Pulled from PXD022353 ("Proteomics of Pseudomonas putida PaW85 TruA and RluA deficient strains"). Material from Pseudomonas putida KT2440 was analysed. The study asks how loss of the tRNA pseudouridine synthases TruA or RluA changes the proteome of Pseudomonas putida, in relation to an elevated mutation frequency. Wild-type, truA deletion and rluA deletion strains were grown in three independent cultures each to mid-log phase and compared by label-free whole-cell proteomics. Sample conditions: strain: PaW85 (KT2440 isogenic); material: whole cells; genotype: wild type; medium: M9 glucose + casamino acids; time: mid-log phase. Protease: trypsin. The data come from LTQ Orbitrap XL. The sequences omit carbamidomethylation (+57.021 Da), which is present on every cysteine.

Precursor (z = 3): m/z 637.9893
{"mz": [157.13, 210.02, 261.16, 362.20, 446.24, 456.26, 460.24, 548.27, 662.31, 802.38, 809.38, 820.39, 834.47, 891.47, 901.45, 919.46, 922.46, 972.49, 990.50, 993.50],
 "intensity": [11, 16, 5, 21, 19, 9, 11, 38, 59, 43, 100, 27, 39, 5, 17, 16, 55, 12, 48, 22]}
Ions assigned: 261.16: y2; 362.20: y3; 446.24: internal AIFN; 460.24: b9^2+; 548.27: y5; 662.31: y6; 802.38: b8-H2O; 809.38: y7; 820.39: b8; 901.45: b9-H2O; 919.46: b9; 922.46: y8; 972.49: b10-H2O; 990.50: b10; 993.50: y9
Likeliest peptide: EAPLHASNVAIFNGETNK 0.90
PTMs: none; Mass error: -1.3 ppm; Bond coverage: 8 of 17; Protein: Large ribosomal subunit protein uL24 (rplX, Q88QM4); Location: 61-78; Order taken from the database: E1-N8, G14-E15, N17-K18